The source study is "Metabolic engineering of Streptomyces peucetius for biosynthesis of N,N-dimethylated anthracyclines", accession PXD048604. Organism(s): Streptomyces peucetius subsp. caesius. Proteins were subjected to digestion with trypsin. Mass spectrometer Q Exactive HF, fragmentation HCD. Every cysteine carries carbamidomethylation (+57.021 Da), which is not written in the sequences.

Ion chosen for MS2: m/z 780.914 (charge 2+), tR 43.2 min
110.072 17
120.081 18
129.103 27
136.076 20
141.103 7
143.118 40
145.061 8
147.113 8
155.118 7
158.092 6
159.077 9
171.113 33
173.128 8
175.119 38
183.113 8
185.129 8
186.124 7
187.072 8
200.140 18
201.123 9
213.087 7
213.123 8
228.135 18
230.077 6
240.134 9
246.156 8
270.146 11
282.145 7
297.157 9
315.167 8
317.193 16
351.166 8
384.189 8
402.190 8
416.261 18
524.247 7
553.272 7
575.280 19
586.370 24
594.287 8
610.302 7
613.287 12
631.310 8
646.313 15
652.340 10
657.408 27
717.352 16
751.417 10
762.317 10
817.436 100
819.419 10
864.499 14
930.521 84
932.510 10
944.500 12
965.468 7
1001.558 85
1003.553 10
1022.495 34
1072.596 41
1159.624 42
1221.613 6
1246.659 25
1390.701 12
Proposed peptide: GLGSSSAAICAGIVAAR
Reliability: 99%
Mods: only the fixed ones; Molecular formula: C64H113N21O22S; Theoretical neutral mass: 1559.8090 Da; Protein: Homoserine kinase (thrB, A0ABY6IBM9); Protein positions: 99-115; Taxon: Streptomyces peucetius
Explained peaks:
143.118 a2+
145.061 GS internal
158.092 y1-NH3+
159.077 SA internal
171.113 b2+
175.119 y1+
185.129 AI internal
200.140 a3+
228.135 b3+
246.156 y2+
297.157 b4-H2O+
315.167 b4+
317.193 y3+
384.189 b5-H2O+
416.261 y4+
586.370 y6+
631.310 b8+
657.408 y7+
817.436 y8+
930.521 y9+
1001.558 y10+
1072.596 y11+
1159.624 y12+
1246.659 y13+
1390.701 y15+